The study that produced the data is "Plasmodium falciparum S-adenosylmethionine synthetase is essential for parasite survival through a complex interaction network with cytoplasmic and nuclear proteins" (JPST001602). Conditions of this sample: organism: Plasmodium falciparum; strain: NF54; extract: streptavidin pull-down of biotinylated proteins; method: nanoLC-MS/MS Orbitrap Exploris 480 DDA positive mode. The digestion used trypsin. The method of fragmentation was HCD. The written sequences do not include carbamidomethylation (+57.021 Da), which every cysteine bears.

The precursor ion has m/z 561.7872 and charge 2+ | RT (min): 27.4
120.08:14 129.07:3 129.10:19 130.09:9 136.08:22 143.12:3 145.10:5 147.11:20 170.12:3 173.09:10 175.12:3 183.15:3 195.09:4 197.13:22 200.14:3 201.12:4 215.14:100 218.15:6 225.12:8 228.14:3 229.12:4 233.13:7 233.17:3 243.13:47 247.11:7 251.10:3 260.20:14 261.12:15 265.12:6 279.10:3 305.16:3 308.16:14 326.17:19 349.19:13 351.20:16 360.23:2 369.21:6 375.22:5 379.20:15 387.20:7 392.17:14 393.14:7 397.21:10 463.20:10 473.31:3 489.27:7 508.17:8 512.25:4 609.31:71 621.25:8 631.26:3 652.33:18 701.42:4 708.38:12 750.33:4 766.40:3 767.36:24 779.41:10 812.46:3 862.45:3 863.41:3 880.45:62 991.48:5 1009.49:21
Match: IEIDYNDLK - 99%
Modified residues: none; Monoisotopic mass: 1121.5605 Da; Precursor error: -0.5 ppm; Intensity explained: 52%; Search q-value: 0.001; Measured neutral mass: 1121.560 Da
Fragment ions:
120.08 14 unassigned
129.07 3 unassigned
129.10 19 y1-H2O
130.09 9 y1-NH3
136.08 22 Imm-Y
143.12 3 unassigned
145.10 5 unassigned
147.11 20 y1
170.12 3 unassigned
173.09 10 unassigned
175.12 3 unassigned
183.15 3 unassigned
195.09 4 unassigned
197.13 22 unassigned
200.14 3 unassigned
201.12 4 int. ID-CO
215.14 100 a2
218.15 6 unassigned
225.12 8 b2-H2O
228.14 3 unassigned
229.12 4 int. ID
233.13 7 unassigned
233.17 3 unassigned
243.13 47 b2
247.11 7 unassigned
251.10 3 int. DY-CO
260.20 14 y2
261.12 15 unassigned
265.12 6 unassigned
279.10 3 int. DY
305.16 3 unassigned
308.16 14 unassigned
326.17 19 unassigned
349.19 13 unassigned
351.20 16 unassigned
360.23 2 unassigned
369.21 6 unassigned
375.22 5 y3
379.20 15 unassigned
387.20 7 unassigned
392.17 14 unassigned
393.14 7 unassigned
397.21 10 unassigned
463.20 10 unassigned
473.31 3 unassigned
489.27 7 y4
508.17 8 int. DYND
512.25 4 unassigned
609.31 71 unassigned
621.25 8 unassigned
631.26 3 unassigned
652.33 18 y5
701.42 4 unassigned
708.38 12 unassigned
750.33 4 y6-NH3
766.40 3 unassigned
767.36 24 y6
779.41 10 unassigned
812.46 3 unassigned
862.45 3 unassigned
863.41 3 y7-NH3
880.45 62 y7
991.48 5 y8-H2O
1009.49 21 y8
Apparently also in the isolation window: ELTAVPYMAK, charge 2, m/z 561.80; its peaks: y2 218.15, y3 349.19, y4 512.25, y5 609.31, y6 708.38, y7 779.41